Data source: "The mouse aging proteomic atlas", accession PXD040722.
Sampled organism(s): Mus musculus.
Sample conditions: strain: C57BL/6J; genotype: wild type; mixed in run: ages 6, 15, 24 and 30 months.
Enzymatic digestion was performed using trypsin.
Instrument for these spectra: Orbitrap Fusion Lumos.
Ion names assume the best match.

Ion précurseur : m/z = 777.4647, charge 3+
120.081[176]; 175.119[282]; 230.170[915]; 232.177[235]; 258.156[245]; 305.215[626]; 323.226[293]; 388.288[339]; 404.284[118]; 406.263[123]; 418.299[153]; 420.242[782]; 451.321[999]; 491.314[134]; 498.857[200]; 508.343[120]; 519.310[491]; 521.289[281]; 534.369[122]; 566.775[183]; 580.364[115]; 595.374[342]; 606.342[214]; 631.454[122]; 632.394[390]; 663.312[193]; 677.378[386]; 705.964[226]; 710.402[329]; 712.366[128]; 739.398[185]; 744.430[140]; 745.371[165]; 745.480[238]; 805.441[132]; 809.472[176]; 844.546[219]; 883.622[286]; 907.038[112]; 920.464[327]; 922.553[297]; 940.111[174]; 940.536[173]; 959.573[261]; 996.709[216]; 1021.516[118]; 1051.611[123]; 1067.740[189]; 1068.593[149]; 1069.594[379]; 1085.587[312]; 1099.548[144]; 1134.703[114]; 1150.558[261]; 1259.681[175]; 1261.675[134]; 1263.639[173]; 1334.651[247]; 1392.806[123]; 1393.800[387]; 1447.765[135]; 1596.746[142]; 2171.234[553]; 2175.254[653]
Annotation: 305.215 tag ion | 420.242 b1 | 451.321 y1 | 491.314 a2 | 498.857 y3++ | 519.310 b2 | 534.369 y4++ | 606.342 b3 | 677.378 b4 | 705.964 y7++ | 805.441 b5 | 883.622 y2 | 920.464 b6 | 940.536 b12++ | 996.709 y3 | 1021.516 b7 | 1067.740 y4 | 1150.558 b8 | 1263.639 b9 | 1447.765 b11
Interpretation: [+304.2071]-DVSAQDTELALK[+304.2071]K[+304.2071], probability 0.99
Mods: a TMTpro tag on the N-terminus, a TMTpro tag on K12 and a TMTpro tag on K13
Elemental formula: C84[13C]21H179N19[15N]6O32
Share of listed intensity explained: 37%
Backbone bonds with an ion: 12 of 12
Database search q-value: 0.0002